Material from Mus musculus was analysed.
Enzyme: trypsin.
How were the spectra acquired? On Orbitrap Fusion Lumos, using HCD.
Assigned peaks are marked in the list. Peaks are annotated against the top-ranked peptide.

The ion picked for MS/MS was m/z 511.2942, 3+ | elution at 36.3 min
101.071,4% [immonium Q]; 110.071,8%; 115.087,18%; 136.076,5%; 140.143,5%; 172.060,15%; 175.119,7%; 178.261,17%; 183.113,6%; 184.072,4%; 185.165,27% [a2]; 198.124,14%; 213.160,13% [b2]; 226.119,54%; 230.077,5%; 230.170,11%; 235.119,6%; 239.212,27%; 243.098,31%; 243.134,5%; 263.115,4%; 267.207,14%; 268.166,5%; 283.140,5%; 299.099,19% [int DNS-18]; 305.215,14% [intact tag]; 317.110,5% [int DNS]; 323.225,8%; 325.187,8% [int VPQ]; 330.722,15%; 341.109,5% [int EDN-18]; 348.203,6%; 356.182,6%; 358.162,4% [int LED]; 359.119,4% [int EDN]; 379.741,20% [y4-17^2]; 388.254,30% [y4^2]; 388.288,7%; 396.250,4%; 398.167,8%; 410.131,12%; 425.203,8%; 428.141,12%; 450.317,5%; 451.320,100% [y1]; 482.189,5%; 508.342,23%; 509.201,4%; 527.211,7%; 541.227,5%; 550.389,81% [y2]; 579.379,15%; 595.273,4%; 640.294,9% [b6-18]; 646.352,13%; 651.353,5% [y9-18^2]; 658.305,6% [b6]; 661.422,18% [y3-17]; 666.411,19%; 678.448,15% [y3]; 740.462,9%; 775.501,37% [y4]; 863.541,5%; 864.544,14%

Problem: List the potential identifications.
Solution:
* VLEDNSVPQVK(tmtpro) (confidence 0.99)

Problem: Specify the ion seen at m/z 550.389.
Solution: At m/z 550.389 the ion is y2, which denotes the last 2 residues (VK), charge 1+.

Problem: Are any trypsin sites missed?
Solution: Count: 0.